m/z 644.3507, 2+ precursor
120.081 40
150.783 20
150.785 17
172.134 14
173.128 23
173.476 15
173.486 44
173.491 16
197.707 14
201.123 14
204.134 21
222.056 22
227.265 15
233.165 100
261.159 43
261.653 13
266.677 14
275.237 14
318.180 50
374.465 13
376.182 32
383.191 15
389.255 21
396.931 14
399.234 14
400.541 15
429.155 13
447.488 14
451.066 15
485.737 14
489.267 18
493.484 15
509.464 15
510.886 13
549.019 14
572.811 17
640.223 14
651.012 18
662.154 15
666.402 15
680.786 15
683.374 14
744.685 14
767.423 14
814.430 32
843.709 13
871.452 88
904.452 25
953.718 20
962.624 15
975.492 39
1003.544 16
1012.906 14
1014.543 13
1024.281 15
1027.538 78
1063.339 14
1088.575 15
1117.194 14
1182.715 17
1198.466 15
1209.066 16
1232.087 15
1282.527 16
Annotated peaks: 204.134 y2 +GK, 376.182 y4 +GD, 489.267 y5 +L, 814.430 y8 +PDL, 871.452 y9 +G, 1027.538 y11 +GV, 261.159 b2 +LF, 318.180 b3 +G, 233.165 a2, 383.191 internal GPDL, 120.081 immonium F
Putative peptide: LFGVGPDLLGDGK [0.99]
Elemental formula: C59H94N14O18
Error: -0.2 ppm
Source protein: Intraflagellar transport protein 144 (IFT144, A9XPA7)
Residues: 4-16
Organism: Chlamydomonas reinhardtii
Order not fixed by the main ion series: L1-F2, P6-L8, G10-D11, G12-K13

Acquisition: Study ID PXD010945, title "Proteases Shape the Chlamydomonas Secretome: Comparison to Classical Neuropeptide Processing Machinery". The sample derives from Chlamydomonas reinhardtii. Soluble secretome of mating Chlamydomonas reinhardtii gametes (plus and minus mixed) was analysed to find proteases and cleaved extracellular matrix proteins such as pherophorins. Proteins were fractionated by SDS-PAGE gel slices and identified by LC-MS/MS. Runs are replicate secretome preparations without a comparison between conditions. Recorded for this sample: material: soluble secretome of mating gametes; extract: SDS-PAGE gel slice, tryptic digest. Enzymatic digestion was performed using trypsin. Instrument = Orbitrap Fusion.